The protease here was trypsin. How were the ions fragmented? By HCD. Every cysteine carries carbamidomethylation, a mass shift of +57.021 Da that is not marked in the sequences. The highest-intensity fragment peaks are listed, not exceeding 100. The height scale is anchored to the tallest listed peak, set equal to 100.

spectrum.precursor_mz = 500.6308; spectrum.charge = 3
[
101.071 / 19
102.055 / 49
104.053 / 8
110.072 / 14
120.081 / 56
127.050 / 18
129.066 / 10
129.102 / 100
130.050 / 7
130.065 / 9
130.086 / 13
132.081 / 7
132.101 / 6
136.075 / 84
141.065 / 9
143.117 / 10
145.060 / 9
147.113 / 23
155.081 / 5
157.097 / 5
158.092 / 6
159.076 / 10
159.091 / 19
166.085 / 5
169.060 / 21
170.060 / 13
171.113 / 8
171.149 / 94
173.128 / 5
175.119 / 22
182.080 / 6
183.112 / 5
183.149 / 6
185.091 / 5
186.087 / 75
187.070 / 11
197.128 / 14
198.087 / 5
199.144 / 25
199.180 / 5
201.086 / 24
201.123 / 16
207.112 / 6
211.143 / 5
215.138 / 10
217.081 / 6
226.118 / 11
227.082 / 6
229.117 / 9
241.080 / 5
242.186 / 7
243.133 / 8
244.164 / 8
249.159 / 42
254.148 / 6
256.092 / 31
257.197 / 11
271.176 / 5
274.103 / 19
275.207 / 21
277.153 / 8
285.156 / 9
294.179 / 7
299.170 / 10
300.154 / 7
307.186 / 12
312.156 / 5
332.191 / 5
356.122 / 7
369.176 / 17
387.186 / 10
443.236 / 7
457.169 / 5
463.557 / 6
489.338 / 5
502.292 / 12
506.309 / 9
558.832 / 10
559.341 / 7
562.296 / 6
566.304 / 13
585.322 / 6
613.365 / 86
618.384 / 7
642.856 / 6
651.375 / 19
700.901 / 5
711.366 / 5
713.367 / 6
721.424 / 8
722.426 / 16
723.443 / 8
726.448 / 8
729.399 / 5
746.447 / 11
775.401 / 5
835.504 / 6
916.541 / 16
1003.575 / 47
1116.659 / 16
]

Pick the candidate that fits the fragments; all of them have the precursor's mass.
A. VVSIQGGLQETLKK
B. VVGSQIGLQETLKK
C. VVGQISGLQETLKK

Best fit: C
Number of matched b and y ions: 9 for A, 9 for B and 12 for C.

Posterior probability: 99%
Explained peaks:
129.102  y1-H2O+
171.149  a2+
102.055  E immonium
1003.575  y9+
199.144  b2+
147.113  y1+
275.207  y2+
651.375  y12++
101.071  Q immonium
916.541  y8+
1116.659  y10+
130.086  y1-NH3+
502.292  y9++
257.197  y2-H2O+
299.170  int(GQI)
558.832  y10++
285.156  int(VGQ)
618.384  y5+
642.856  y12-NH3++
489.338  y4+
700.901  y13++